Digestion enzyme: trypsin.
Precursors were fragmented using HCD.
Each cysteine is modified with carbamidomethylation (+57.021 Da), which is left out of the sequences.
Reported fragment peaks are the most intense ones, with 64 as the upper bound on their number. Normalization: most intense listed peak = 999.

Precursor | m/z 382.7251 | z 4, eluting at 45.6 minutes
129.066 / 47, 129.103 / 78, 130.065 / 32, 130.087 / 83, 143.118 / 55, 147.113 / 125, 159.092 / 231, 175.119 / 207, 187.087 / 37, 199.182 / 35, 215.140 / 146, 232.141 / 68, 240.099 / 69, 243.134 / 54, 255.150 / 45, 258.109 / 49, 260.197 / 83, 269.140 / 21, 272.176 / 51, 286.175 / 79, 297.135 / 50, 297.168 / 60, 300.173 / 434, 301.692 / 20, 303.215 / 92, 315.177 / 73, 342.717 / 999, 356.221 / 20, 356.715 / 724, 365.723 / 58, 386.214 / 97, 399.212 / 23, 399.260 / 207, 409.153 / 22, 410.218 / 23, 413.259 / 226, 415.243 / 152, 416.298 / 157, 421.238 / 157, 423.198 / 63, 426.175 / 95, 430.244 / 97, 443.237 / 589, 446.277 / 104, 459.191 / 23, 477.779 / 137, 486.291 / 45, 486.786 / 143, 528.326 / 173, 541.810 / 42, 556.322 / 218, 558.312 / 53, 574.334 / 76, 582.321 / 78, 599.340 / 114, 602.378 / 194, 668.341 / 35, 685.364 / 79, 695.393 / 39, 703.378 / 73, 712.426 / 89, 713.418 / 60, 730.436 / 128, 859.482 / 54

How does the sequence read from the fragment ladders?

Since the precursor at m/z 382.7251 has charge 4+, its neutral mass is 1526.871 Da.

Take water plus a proton (19.018) as the start and read the y series from the C-terminus:
y1 175.119: +156.101 = R
y2 303.215: +128.096 = K
y3 416.298: +113.083 = L/I
y4 602.378: +186.080 = W
y5 730.436: +128.058 = Q
y6 859.482: +129.046 = E
How far from the last y ion to MH+? 668.40 = a gap (residues unknown)

b ladder as read from the N-terminus, with a proton (1.007) as the base:
b? 315.177: +314.170 = a mass that would fit K + W
b? 386.214: +71.037 = A
b? 443.237: +57.023 = G
b? 556.322: +113.085 = L/I

Between the cleavages of b 556.322 and y 859.482, by the precursor mass: 113.08 = L/I

These singly charged ions give only part of the sequence: [314.170]AGLLEQWLKR. L is written for L/I.

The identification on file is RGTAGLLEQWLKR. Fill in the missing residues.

314.170: RGT, 314.170 by calculation
Total: 1526.868 Da calculated, 1526.871 Da from the precursor.

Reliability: 0.99
Peaks accounted for:
175.119 y1
303.215 y2
416.298 y3
602.378 y4
301.692 y4(2+)
730.436 y5
365.723 y5(2+)
859.482 y6
430.244 y6(2+)
486.786 y7(2+)
315.177 b3
386.214 b4
443.237 b5
556.322 b6
713.418 y5-17
421.238 y6-18(2+)
477.779 y7-18(2+)
297.168 b3-18
415.243 a5
528.326 a6
356.221 int LLE
159.092 immonium W